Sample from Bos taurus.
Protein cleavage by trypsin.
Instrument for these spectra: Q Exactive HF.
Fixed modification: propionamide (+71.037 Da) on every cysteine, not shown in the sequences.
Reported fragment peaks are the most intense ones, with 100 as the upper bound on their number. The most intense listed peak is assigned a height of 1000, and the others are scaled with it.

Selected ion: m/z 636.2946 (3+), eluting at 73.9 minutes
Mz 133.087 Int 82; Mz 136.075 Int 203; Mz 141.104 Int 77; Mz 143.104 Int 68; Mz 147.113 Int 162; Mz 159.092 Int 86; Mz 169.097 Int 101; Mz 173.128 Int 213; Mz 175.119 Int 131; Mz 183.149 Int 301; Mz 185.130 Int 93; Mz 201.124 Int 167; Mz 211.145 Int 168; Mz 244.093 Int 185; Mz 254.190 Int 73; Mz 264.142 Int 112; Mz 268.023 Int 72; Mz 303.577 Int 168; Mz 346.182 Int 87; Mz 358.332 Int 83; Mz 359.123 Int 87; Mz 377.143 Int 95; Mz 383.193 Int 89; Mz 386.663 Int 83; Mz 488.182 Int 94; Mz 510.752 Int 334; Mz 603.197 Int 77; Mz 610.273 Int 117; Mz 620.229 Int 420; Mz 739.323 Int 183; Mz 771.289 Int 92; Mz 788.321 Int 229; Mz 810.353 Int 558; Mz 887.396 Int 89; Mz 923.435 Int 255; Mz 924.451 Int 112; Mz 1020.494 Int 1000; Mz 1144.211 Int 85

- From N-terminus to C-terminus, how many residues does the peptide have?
  The peptide has 16 residues.

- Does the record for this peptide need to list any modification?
  No reportable modification.

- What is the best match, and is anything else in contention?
  1) DQDFNPAVPLAENFCR [0.99]

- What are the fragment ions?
  1020.494 = y8, 810.353 = y6, 620.229 = b5, 510.752 = y8++, 183.149 = internal PL-CO, 923.435 = y7, 788.321 = b7, 244.093 = b2, 739.323 = y5, 211.145 = internal PL, 175.119 = y1, 610.273 = y4, 169.097 = internal PA, 377.143 = internal DFN, 488.182 = b4-H2O, 185.130 = internal LA, 771.289 = b7-NH3, 887.396 = b8, 359.123 = b3, 141.104 = internal PA-CO, 603.197 = b5-NH3